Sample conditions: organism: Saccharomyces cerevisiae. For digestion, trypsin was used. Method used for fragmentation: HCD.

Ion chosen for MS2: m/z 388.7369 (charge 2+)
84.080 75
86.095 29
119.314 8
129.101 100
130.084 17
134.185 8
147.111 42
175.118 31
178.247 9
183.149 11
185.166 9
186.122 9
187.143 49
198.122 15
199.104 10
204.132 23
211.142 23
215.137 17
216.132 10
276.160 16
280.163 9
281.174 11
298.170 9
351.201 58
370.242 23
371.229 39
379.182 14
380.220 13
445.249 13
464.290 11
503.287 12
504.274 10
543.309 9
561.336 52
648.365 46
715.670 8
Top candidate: KSPLFGK
Probability: 99%
Other contenders: nothing close
Modifications: none
Precursor mass error: +0.0 ppm
Bonds covered: 6 of 6
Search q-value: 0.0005
Measured neutral mass: 775.459 Da
Annotation: 147.111 y1, 204.132 y2, 351.201 y3, 464.290 y4, 561.336 y5, 281.174 y5²⁺, 648.365 y6, 216.132 b2, 129.101 y1-H2O, 130.084 y1-NH3, 186.122 y2-H2O, 198.122 b2-H2O, 199.104 b2-NH3, 380.220 precursor-NH3²⁺, 84.080 Imm-K-NH3, 86.095 Imm-L/I